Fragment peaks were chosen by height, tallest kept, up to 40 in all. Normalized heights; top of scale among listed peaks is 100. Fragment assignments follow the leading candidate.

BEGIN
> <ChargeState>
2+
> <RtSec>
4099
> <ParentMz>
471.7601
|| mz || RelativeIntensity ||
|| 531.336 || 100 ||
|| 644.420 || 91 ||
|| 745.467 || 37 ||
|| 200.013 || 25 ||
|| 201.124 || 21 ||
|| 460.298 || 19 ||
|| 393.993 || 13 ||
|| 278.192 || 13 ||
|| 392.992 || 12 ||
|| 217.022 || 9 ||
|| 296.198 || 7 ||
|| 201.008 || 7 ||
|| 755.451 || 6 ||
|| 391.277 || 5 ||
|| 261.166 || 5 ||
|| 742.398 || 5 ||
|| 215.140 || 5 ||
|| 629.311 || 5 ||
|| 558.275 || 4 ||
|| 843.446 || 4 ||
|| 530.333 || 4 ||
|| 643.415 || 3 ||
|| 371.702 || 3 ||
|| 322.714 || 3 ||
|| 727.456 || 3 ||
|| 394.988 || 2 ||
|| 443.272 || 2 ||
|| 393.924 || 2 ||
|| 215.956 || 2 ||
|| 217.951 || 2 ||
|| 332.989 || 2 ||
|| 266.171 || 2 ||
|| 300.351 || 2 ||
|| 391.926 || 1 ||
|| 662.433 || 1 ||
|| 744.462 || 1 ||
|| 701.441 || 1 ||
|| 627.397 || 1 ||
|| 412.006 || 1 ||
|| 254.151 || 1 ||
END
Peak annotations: 201.124 is b2 | 215.140 is internal TI | 261.166 is y2-NH3 | 266.171 is y5-H3PO4(2+) | 278.192 is y2 | 296.198 is b3-H2O | 322.714 is y6-H3PO4(2+) | 371.702 is y6(2+) | 391.277 is y3 | 460.298 is y4-H3PO4 | 531.336 is y5-H3PO4 | 558.275 is y4 | 629.311 is y5 | 644.420 is y6-H3PO4 | 742.398 is y6 | 745.467 is y7-H3PO4 | 843.446 is y7
Possible peptides:
#1 VTIAS[Phospho]LPR[Label:13C(6)], 99%
Mods: phosphorylation on S5 and a heavy SILAC label on R8 | Elemental formula: C32[13C]6H70N11O14P | Mass error: +1.5 ppm | Share of listed intensity explained: 76% | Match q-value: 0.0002 | Source protein: Inositol 1,4,5-triphosphate receptor associated 2 (IRAG2, Q12912) | Precursor neutral mass: 941.506 Da | Order not fixed by the main ion series: P7-R8

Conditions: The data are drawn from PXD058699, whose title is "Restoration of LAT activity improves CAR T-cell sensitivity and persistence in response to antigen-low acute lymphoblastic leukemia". Sample source (organism): Homo sapiens. Experimental condition: strain: Jurkat (CD22BBz CAR clone) co-incubated with NALM6; material: cells; time: 15 min co-incubation; extract: phosphopeptides (TiO2 and Fe-NTA enrichment); fraction: high pH fraction 11. Cleavage enzyme: trypsin. Fragmentation by HCD; spectra measured on Q Exactive HF-X.